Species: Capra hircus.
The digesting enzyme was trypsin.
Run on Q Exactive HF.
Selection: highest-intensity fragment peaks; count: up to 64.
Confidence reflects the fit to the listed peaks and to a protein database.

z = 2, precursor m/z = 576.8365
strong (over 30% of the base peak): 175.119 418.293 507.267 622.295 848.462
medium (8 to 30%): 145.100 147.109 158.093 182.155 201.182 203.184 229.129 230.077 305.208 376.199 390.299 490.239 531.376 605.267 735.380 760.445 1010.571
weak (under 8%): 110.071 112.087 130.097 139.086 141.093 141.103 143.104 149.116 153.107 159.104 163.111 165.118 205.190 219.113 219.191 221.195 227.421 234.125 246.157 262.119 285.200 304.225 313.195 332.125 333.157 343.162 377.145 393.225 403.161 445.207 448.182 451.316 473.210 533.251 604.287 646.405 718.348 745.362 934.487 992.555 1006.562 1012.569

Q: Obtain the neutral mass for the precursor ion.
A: Neutral mass = 2 × (m/z − 1.00728) = 1151.658 Da.

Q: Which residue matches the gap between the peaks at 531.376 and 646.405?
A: The distance between the peaks is 115.029, which fits the residue mass of asparagine (N) with deamidation, 115.027.

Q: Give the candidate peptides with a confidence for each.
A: [iTRAQ8plex]-IIN[Deamidated]NFAR
Confidence: secure, 99%

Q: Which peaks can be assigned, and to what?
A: Imm-R-NH3 = 112.087, y1-NH3 = 158.093, y1 = 175.119, int. FA = 219.113, y2-NH3 = 229.129, int. N[Deamidated]N = 230.077, int. NF-CO = 234.125, y2 = 246.157, int. NF = 262.119, int. NFA = 333.157, int. IN[Deamidated]N = 343.162, y3-NH3 = 376.199, int. N[Deamidated]NF = 377.145, a1 = 390.299, y3 = 393.225, b1 = 418.293, int. N[Deamidated]NFA = 448.182, y4-NH3 = 490.239, y4 = 507.267, b2 = 531.376, y5-NH3 = 605.267, y5 = 622.295, b3 = 646.405, y6-NH3 = 718.348, y6 = 735.380, b4 = 760.445